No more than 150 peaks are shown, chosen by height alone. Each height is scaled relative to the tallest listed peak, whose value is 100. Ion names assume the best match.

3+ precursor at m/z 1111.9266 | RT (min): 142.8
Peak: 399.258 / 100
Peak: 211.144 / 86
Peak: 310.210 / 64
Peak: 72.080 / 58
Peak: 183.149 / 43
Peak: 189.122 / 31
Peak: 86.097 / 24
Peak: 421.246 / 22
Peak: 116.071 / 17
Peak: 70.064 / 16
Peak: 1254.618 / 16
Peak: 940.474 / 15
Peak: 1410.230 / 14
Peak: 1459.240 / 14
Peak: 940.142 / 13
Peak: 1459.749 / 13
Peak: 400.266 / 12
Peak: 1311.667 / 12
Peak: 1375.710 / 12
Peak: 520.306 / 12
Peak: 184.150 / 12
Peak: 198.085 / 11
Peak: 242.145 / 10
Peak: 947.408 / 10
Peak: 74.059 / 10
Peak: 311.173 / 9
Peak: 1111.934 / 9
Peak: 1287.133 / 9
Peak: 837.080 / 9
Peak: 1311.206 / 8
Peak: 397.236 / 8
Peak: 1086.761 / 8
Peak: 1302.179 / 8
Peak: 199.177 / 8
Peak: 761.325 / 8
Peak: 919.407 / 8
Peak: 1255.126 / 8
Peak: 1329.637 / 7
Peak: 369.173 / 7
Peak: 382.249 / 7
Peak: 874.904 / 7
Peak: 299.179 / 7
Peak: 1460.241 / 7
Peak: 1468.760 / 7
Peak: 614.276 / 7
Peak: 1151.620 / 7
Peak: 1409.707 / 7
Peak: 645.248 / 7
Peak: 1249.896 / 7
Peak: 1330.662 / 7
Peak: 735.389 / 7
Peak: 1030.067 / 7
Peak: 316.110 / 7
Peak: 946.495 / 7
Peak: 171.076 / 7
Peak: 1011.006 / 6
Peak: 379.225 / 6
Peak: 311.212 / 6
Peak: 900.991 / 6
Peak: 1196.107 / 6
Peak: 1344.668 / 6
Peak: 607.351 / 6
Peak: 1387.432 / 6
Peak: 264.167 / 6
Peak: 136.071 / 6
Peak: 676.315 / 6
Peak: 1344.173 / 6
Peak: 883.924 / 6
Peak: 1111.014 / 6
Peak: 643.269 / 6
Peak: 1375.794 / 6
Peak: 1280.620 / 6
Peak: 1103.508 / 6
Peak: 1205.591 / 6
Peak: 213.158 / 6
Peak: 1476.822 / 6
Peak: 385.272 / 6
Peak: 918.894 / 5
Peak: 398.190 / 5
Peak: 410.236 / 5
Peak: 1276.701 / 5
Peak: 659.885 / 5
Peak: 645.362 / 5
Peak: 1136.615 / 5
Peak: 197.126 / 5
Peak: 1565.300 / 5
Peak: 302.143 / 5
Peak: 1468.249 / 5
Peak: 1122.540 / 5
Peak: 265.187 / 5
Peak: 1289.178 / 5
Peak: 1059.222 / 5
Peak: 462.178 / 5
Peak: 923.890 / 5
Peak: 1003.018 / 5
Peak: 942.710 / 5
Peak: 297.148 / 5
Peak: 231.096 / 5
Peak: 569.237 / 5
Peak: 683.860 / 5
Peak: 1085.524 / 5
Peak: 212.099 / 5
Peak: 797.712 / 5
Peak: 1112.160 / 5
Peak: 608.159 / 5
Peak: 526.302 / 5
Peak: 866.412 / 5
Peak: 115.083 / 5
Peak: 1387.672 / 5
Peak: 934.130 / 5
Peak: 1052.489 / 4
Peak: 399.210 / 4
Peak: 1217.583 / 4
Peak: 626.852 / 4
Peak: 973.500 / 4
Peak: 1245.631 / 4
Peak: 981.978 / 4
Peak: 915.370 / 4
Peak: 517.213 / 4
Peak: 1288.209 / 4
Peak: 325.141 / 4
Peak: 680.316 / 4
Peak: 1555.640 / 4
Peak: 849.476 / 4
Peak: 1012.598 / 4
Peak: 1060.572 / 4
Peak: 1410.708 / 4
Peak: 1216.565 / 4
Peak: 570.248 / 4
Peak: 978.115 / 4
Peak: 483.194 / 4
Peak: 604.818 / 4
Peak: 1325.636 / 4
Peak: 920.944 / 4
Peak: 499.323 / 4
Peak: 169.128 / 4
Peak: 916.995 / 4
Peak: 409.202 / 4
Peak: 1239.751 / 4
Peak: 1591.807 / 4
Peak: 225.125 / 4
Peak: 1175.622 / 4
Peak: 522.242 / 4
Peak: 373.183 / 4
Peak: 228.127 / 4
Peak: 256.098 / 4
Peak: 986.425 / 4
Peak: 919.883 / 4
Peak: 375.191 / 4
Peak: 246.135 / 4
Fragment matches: none
Assignment: no reliable match
Observed mass: 3332.758 Da

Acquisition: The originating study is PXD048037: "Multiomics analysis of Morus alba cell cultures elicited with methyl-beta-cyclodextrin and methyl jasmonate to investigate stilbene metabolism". Sample: Morus alba. The sample: material: suspension culture cells; extract: total protein, phenol extraction, tryptic digest; time: 72 h. Proteolytic enzyme: trypsin. The peptide ions were fragmented by CID; the mass spectrometer was 6550 iFunnel Q-TOF LC/MS.